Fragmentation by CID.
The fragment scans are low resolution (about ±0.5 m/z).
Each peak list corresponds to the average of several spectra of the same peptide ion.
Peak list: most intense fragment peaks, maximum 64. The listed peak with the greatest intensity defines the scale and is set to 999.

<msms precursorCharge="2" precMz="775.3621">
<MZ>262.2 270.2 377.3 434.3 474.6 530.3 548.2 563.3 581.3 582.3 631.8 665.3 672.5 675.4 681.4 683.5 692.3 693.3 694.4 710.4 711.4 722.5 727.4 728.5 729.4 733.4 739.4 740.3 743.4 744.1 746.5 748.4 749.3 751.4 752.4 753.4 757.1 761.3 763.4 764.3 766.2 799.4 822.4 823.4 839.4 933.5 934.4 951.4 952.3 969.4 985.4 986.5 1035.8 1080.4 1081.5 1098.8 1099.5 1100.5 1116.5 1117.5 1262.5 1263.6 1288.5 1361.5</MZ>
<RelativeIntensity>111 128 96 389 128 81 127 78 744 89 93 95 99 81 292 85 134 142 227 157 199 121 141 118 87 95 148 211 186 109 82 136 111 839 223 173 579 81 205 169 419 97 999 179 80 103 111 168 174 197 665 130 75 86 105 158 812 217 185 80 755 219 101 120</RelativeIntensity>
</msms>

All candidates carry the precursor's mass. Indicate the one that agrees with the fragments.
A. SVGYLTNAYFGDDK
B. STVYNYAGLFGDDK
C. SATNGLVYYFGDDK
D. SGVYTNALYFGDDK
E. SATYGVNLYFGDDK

B - STVYNYAGLFGDDK. b and y ions matched: 8 for A, 18 for B, 8 for C, 9 for D and 9 for E.

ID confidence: 99%
Fragment ions:
262.2: y2
270.2: b3-H2O
377.3: y3
434.3: y4
548.2: b5-NH3
563.3: y5-H2O
581.3: y5
582.3: y5 isotope
631.8: y11++
681.4: y12++
694.4: y6
710.4: b6-H2O
711.4: b6-NH3
733.4: y7-H2O
751.4: y7
752.4: y7 isotope
766.2: p-H2O++
799.4: b7
822.4: y8
823.4: y8 isotope
839.4: b8-NH3
951.4: b9-H2O
969.4: b9
985.4: y9
986.5: y9 isotope
1081.5: y10-H2O
1099.5: y10
1100.5: y10 isotope
1116.5: b10
1117.5: b10 isotope
1262.5: y11
1263.6: y11 isotope
1288.5: b12
1361.5: y12